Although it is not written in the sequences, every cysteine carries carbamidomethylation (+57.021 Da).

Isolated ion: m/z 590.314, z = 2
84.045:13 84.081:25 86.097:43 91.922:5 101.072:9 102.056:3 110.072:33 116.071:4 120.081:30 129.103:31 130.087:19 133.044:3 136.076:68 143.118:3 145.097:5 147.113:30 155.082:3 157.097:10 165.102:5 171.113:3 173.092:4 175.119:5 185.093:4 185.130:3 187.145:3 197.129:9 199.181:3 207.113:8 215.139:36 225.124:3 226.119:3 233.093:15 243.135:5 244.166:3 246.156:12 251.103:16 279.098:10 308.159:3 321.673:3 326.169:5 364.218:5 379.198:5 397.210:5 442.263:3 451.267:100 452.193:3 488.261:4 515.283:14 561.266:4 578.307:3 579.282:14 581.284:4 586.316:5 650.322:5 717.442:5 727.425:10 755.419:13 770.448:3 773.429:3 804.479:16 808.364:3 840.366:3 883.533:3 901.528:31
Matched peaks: y(1) at 147.11, y(6) at 717.44, y(7) at 804.48, y(8) at 901.53, y(8)^2 at 451.27, b(2) at 279.10, y(1)-18 at 129.10, y(1)-17 at 130.09, y(8)-18^2 at 442.26, a(2) at 251.10, internal GP at 155.08, internal PS-28 at 157.10, internal PS at 185.09, internal PSFR at 488.26, Imm-K-17 at 84.08, Imm-L/I at 86.10, Imm-F at 120.08, Imm-Y at 136.08
Likeliest peptide: YDPSFRGPIK
Conf.: good, 90%
Chemical formula: C55H82N14O15
Theoretical neutral mass: 1178.6084 Da
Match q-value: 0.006
Protein's organism: Mus musculus
Observed mass: 1178.613 Da
Stretches of unproven order: Y1-D2, F5-I9

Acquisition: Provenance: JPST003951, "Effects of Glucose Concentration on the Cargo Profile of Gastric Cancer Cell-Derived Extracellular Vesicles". Sampled organism(s): Mus musculus. Experimental condition: strain: GAN-KP gastric cancer cells; material: extracellular vesicles from conditioned medium. Proteins were subjected to digestion with trypsin. Source instrument: Q Exactive.